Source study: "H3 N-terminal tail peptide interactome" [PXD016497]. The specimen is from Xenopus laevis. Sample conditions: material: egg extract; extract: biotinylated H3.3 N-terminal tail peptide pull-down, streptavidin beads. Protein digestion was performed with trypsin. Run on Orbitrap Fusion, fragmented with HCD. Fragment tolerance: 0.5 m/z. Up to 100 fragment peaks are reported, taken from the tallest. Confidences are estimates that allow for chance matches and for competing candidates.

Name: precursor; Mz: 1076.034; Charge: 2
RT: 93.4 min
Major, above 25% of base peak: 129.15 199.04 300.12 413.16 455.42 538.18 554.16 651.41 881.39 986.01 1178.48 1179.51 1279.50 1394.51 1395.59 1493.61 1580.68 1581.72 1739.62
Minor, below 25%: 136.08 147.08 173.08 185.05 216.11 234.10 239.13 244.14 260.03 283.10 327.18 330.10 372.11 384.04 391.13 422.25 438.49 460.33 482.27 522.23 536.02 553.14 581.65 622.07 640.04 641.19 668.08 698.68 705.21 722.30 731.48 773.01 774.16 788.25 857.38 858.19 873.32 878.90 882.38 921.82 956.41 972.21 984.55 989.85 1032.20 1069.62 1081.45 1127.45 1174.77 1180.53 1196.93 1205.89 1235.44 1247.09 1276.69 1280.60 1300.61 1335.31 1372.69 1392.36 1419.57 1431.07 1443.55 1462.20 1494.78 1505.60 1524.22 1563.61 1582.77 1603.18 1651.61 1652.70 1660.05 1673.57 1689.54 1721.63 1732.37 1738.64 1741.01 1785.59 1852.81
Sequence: NGQLSASVDTPAETELFLMK
Match confidence: 99%
Modifications: none; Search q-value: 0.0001; Precursor neutral mass: 2150.053 Da; Order not shown by the fragments: N1-Q3, A12-E13, T14-E15, L18-M19
Assignments:
| m/z | ion |
|---|---|
| 147.08 | y1 |
| 260.03 | y2-H2O |
| 300.12 | b3 |
| 391.13 | y3 |
| 413.16 | b4 |
| 538.18 | y4 |
| 553.14 | b6-H2O |
| 554.16 | b6-NH3 |
| 641.19 | b7-NH3 |
| 651.41 | y5 |
| 881.39 | y7 |
| 882.38 | y7 iso1 |
| 956.41 | b10-NH3 |
| 1081.45 | y9 |
| 1178.48 | y10 |
| 1179.51 | y10 iso1 |
| 1279.50 | y11 |
| 1280.60 | y11 iso1 |
| 1394.51 | y12 |
| 1493.61 | y13 |
| 1494.78 | y13 iso1 |
| 1563.61 | y14-NH3 |
| 1580.68 | y14 |
| 1651.61 | y15 |
| 1652.70 | y15 iso1 |
| 1738.64 | y16 |